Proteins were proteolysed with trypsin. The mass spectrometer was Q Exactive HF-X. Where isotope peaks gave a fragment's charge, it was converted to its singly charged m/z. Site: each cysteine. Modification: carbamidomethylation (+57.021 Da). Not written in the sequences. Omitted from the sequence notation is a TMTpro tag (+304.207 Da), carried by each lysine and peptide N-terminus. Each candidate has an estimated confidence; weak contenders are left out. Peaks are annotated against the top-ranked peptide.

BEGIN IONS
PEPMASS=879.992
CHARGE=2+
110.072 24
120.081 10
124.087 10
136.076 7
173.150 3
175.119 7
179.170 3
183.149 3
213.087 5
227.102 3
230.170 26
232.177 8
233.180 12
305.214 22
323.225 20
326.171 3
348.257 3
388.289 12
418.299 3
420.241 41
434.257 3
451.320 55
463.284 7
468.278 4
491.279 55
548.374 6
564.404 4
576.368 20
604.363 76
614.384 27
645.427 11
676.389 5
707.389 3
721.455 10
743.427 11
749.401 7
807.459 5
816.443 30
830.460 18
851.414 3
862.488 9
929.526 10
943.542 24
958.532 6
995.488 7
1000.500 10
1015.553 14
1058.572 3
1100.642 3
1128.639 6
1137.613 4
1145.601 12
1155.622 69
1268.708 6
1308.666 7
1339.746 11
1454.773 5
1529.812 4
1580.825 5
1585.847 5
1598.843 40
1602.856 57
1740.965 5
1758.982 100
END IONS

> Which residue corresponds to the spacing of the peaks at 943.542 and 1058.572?
A difference of 115.030 is observed; it matches aspartate (D), residue mass 115.027.

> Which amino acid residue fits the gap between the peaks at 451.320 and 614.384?
The observed gap, 163.064, agrees with the residue mass of tyrosine (Y), 163.063.

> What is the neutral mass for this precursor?
It comes to 1757.969 Da, via (m/z − 1.00728) × 2.

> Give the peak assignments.
immonium Y = 136.076; whole tag = 305.214; b1 = 420.241; y1 = 451.320; y2 = 614.384; y4 = 816.443; b6 = 943.542; b7 = 1058.572; b8 = 1145.601; b9 = 1308.666; y9 = 1339.746; p = 1758.982

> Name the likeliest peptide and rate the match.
{"DVLPVDDSYK": "95%"}

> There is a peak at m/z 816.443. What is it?
Peak m/z 816.443 -> y4: the last 4 residues (DSYK), charge 1+.